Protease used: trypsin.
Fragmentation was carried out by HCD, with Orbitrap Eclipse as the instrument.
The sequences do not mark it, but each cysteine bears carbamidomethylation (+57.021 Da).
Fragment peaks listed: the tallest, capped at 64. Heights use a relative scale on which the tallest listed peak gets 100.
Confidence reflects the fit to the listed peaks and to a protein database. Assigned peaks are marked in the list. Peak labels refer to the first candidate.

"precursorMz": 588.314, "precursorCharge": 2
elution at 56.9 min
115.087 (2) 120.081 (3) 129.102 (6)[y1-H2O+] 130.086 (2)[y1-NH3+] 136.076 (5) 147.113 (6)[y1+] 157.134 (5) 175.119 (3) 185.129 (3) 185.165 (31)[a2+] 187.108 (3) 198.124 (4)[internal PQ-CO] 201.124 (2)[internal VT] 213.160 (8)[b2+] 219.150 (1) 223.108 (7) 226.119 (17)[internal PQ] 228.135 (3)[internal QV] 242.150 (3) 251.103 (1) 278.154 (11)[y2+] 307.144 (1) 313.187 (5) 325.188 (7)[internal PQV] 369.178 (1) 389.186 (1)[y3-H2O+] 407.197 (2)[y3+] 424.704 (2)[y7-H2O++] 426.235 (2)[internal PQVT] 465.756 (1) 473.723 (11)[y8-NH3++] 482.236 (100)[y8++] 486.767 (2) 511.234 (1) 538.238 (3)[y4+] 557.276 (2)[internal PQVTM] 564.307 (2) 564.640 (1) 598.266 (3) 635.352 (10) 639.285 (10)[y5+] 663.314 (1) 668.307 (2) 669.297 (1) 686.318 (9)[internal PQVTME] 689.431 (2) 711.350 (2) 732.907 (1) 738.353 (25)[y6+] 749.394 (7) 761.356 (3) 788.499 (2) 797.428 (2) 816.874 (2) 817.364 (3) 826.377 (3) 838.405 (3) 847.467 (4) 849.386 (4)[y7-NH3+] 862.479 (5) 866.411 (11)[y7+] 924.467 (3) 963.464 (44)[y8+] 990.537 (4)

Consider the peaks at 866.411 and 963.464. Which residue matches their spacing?
gap=97.053; residue=proline (P); residue mass=97.053

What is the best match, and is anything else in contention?
VIPQVTMEMK
Match probability: 99%

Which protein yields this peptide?
DNA topoisomerase 2-alpha (TOP2A, P41515), residues 1214 to 1223.

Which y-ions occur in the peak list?
y1, y2, y3, y4, y5, y6, y7 and y8.

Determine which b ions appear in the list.
b2.

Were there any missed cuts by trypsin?
None present.